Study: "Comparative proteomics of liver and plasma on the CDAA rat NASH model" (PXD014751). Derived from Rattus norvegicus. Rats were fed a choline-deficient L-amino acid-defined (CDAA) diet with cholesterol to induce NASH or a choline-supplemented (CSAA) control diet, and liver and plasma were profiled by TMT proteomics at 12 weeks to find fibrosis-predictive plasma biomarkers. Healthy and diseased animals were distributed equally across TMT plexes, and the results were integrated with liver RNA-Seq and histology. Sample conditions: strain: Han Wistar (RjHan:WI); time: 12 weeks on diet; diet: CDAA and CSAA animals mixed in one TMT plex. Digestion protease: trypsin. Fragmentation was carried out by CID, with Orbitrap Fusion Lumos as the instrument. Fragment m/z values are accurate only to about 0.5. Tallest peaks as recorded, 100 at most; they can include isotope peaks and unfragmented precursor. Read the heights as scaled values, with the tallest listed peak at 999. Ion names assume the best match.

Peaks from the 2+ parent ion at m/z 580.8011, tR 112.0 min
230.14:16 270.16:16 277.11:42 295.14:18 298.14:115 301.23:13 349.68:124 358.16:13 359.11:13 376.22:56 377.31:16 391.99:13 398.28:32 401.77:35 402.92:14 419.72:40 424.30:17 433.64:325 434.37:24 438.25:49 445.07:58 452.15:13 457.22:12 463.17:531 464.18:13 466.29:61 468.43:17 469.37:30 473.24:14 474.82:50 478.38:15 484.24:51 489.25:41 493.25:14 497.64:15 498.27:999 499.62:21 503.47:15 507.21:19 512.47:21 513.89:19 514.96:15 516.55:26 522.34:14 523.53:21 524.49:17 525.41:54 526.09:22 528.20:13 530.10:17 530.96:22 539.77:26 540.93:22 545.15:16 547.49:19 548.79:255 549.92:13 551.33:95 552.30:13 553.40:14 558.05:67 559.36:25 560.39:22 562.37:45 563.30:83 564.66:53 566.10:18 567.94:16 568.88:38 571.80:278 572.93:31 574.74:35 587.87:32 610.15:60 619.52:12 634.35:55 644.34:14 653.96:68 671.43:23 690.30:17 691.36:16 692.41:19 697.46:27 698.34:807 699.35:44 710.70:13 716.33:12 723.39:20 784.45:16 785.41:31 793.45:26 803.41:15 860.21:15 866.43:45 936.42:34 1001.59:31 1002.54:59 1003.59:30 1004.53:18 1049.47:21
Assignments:
y4: 463.17
y5: 610.15
y6: 723.39
b2: 438.25
b3: 551.33
b4: 698.34
b4^2+: 349.68
b6: 866.43
b6^2+: 433.64
b7^2+: 498.27
y2-H2O: 277.11
y4-H2O: 445.07
precursor-H2O^2+: 571.80
y4 isotope: 464.18
b3 isotope: 552.30
b4 isotope: 699.35
Putative peptide: [TMT6plex]-AHIM[Oxidation]PAEF, almost certain
Error: -1.9 ppm | Explained intensity: 58% | Bonds covered: 5 of 7 | Neutral mass: 1159.588 Da